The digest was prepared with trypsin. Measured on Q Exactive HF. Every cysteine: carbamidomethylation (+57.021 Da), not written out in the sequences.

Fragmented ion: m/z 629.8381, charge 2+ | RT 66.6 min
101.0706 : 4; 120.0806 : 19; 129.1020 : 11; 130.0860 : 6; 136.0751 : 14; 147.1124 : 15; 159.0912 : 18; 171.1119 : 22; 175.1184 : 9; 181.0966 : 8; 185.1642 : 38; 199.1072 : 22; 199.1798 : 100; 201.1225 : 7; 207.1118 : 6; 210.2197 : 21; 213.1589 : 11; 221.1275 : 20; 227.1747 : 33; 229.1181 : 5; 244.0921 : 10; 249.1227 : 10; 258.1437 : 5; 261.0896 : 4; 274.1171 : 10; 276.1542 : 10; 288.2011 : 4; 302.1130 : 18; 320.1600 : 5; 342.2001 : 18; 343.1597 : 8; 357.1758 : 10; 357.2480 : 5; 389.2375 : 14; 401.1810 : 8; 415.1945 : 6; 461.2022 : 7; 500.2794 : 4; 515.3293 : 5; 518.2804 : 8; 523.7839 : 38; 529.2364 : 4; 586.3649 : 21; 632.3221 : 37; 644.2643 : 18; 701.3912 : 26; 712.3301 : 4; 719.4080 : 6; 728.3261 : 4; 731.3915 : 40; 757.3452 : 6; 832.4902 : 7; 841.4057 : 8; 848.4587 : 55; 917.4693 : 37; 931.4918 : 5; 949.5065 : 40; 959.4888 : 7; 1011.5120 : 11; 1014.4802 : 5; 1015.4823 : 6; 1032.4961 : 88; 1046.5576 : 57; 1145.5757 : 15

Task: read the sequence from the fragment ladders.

The neutral mass is 1257.662 Da for the 2+ precursor at m/z 629.8381.

y-ion ladder, read starting at the C-terminus, from H2O plus a proton (19.018):
y1 147.1124: +128.0946 = K
y2 276.1542: +129.0418 = E
y3 389.2375: +113.0833 = L/I
y4 518.2804: +129.0429 = E
y5 632.3221: +114.0417 = N
y6 731.3915: +99.0694 = V
y7 917.4693: +186.0778 = W
y8 1032.4961: +115.0268 = D
y9 1145.5757: +113.0796 = L/I
Going from the last y ion to the whole peptide (MH+): 113.09 = L/I

Stepping through the b ions from the N-terminus, beginning from a proton (1.007):
b2 227.1747: +226.1674 = a mass that would fit L/I + L/I
b3 342.2001: +115.0254 = D

The matching peptide is LLDWVNEIEK; 1257.661 Da is its calculated mass. Caveat: nothing in these steps tells L from I.

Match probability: 0.99
Assigned peaks:
y1-H2O: 129.1020
y1-NH3: 130.0860
y1: 147.1124
Imm-W: 159.0912
a2: 199.1798
internal LD-CO: 201.1225
b2: 227.1747
internal LD: 229.1181
internal NE: 244.0921
y2-H2O: 258.1437
internal DW-CO: 274.1171
y2: 276.1542
internal DW: 302.1130
b3: 342.2001
internal VNE: 343.1597
internal NEI: 357.1758
y3: 389.2375
internal DWV: 401.1810
internal LDW: 415.1945
y4: 518.2804
internal WVNE: 529.2364
y5: 632.3221
y6: 731.3915
y7: 917.4693
y8-H2O: 1014.4802
y8-H2O iso1: 1015.4823
y8: 1032.4961
y9: 1145.5757
Probable second peptide in the scan: VIPTFDALNLR (2+), giving y1 175.1184, b2 213.1589, y2 288.2011, y4 515.3293, y5 586.3649, y6 701.3912, y7 848.4587, y8 949.5065, y9 1046.5576